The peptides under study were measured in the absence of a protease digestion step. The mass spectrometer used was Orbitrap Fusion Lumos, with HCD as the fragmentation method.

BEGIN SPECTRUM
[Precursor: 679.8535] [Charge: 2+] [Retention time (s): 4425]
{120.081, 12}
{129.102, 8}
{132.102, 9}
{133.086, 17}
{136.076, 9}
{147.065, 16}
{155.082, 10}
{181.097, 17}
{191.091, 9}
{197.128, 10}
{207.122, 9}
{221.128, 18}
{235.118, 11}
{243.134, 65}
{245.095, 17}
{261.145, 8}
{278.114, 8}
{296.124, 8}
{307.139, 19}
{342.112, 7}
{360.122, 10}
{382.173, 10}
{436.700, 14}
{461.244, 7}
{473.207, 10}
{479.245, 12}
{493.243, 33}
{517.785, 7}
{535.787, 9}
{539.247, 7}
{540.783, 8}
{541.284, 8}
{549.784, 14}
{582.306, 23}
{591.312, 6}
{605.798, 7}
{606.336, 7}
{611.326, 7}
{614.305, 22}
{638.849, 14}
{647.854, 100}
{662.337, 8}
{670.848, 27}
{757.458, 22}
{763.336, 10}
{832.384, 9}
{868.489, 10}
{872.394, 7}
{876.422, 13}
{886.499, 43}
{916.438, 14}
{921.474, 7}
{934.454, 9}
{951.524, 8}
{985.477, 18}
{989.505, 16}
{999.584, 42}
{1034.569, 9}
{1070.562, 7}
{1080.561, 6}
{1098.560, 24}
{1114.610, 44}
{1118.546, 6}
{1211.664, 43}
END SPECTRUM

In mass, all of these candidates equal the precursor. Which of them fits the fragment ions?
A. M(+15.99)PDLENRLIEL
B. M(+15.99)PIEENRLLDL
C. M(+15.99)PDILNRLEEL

Option A, M(+15.99)PDLENRLIEL. Match counts for b and y ions: 18 for A, 6 for B and 13 for C.

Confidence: 0.99
Fragment ions: [(132.102, "y1"), (181.097, "b2-CH4SO"), (243.134, "y2-H2O"), (245.095, "b2"), (261.145, "y2"), (296.124, "b3-CH4SO"), (342.112, "b3-H2O"), (360.122, "b3"), (436.700, "b7^2+"), (473.207, "b4"), (493.243, "b8^2+"), (540.783, "b9-H2O^2+"), (541.284, "b9-H2O^2+ isotope"), (549.784, "b9^2+"), (605.798, "b10-NH3^2+"), (606.336, "y10^2+"), (614.305, "b10^2+"), (647.854, "precursor-CH4SO^2+"), (670.848, "precursor-H2O^2+"), (757.458, "y6"), (868.489, "y7-H2O"), (872.394, "b7"), (886.499, "y7"), (921.474, "b8-CH4SO"), (985.477, "b8"), (999.584, "y8"), (1034.569, "b9-CH4SO"), (1070.562, "a9"), (1080.561, "b9-H2O"), (1098.560, "b9"), (1114.610, "y9"), (1211.664, "y10")]